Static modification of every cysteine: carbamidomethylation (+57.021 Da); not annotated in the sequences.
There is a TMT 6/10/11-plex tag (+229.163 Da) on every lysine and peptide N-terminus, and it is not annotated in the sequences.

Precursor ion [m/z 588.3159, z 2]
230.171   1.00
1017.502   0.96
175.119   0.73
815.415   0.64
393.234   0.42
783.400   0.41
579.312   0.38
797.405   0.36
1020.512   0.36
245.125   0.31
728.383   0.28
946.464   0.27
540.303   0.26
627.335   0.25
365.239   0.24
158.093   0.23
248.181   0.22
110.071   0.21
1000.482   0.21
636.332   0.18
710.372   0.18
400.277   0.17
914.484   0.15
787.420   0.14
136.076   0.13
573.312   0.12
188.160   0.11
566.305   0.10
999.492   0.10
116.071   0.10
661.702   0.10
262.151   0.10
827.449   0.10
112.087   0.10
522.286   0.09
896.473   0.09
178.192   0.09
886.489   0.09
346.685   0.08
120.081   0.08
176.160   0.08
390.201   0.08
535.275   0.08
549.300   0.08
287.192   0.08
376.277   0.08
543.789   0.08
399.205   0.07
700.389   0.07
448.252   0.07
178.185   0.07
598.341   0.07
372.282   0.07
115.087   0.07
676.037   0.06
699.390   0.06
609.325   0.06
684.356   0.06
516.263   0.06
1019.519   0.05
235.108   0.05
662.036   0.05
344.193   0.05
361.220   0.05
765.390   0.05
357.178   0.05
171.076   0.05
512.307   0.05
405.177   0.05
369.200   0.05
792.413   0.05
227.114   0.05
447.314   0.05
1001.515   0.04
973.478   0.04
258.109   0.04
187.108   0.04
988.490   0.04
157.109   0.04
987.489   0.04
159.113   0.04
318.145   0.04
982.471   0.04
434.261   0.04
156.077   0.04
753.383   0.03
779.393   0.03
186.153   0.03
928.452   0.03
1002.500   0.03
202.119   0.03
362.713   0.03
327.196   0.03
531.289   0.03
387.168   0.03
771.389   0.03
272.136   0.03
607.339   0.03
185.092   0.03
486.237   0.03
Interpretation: YFSISSSR (favoured) / FYSISSSR (outside chance)
The peaks leave doubt about the order of one residue pair.
Annotation (best match): 230.171 (tag ion), 175.119 (y1), 393.234 (b1), 783.400 (y7), 579.312 (parent-H2O^2), 245.125 (y2-NH3), 540.303 (b2), 627.335 (b3), 365.239 (a1), 158.093 (y1-NH3), 636.332 (y6), 914.484 (b6), 136.076 (imm. Y), 262.151 (y2), 827.449 (b5), 112.087 (imm. R-NH3), 896.473 (b6-H2O), 886.489 (a6), 120.081 (imm. F), 549.300 (y5), 609.325 (b3-H2O), 765.390 (y7-H2O), 512.307 (a2), 1001.515 (b7), 157.109 (y1-H2O), 531.289 (y5-H2O)

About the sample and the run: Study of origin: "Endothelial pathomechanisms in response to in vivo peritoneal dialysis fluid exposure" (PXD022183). Taxonomy: Homo sapiens. Micro-dissected arteriolar rings lysed in urea/thiourea/CHAPS buffer, FASP tryptic digestion, TMT 10-plex labelling, pooled, high-pH reverse-phase offline fractionation, low-pH nano-LC-MS/MS with data-dependent top-15 HCD on Orbitrap. The proteins were cleaved with trypsin. Fragmentation by HCD; spectra measured on Q Exactive.